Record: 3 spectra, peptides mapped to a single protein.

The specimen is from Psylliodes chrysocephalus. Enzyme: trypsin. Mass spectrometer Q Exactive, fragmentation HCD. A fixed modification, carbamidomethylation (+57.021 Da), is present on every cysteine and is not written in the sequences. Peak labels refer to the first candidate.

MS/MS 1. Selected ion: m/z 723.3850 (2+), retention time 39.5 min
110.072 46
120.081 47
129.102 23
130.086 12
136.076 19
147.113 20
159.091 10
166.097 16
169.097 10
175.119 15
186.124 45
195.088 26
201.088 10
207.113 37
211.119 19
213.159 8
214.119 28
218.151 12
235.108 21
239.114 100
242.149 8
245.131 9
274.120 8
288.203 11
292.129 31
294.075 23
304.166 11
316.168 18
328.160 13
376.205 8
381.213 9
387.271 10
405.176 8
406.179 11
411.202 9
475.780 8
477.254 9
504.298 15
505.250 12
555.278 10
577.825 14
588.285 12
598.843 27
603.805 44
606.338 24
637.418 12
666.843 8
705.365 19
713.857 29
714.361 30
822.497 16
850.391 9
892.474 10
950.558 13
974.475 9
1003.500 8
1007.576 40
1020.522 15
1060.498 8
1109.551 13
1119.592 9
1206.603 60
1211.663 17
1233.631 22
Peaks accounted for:
ion	m/z
y1	175.119
y2	288.203
y3	387.271
y5	637.418
y7	822.497
y9	950.558
y9++	475.780
y10	1007.576
y11++	577.825
y12	1211.663
y12++	606.338
b2	235.108
b3	292.129
b3-H2O	274.120
a2	207.113
immonium H	110.072
immonium F	120.081
Rank 1: SFGFGGANAHIVLR
Probability correct: 99%

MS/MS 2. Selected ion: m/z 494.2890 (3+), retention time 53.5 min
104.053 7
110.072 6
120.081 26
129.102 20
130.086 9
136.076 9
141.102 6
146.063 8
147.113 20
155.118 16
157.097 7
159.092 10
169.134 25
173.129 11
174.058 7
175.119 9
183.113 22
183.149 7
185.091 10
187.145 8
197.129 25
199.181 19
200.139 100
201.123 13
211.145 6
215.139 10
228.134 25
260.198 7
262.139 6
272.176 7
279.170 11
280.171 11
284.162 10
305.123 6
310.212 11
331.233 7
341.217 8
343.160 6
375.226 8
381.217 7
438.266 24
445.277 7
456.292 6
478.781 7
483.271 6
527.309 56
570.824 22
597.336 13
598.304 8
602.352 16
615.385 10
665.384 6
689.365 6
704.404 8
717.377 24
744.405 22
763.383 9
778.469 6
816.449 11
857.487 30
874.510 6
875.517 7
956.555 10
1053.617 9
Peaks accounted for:
ion	m/z
y1	147.113
y2	260.198
y3	331.233
y5	597.336
y6	744.405
y7	857.487
y8	956.555
y8++	478.781
y9	1053.617
y9++	527.309
y10++	570.824
b2	228.134
b3	341.217
y1-H2O	129.102
y1-NH3	130.086
a2	200.139
int(SP-CO)	157.097
int(PV-CO)	169.134
int(LS-CO)	173.129
int(LS-H2O)	183.113
int(SP)	185.091
int(PV)	197.129
int(LS)	201.123
int(SPV)	284.162
int(PVL)	310.212
immonium H	110.072
immonium F	120.081
Rank 1: NLLSPVLFHEALK
Probability correct: 99%

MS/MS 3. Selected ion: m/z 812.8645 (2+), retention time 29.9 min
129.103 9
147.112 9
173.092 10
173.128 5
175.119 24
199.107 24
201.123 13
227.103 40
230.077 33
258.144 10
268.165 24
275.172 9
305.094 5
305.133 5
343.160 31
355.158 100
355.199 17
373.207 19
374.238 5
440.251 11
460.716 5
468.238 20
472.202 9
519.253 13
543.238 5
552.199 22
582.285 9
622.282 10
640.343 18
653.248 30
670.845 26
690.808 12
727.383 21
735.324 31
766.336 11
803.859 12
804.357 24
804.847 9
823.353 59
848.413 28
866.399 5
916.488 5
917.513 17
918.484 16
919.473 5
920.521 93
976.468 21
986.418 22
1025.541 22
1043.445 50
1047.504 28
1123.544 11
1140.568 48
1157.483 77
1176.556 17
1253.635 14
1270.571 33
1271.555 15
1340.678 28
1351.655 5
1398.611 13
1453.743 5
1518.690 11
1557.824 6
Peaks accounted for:
ion	m/z
y1	175.119
y4	552.199
y5	653.248
y6	766.336
y7	823.353
y8	986.418
y9	1043.445
y10	1157.483
y11	1270.571
y12	1398.611
b2	227.103
b3	355.158
b4	468.238
b5	582.285
y12-H2O++	690.808
b6-NH3	622.282
a2	199.107
a4	440.251
parent-H2O++	803.859
parent-NH3++	804.357
Rank 1: PEQINGYGLTGCCR
Probability correct: 99%

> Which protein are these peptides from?
Fatty acid synthase (PSYICH_LOCUS15116, A0A9P0DBQ1).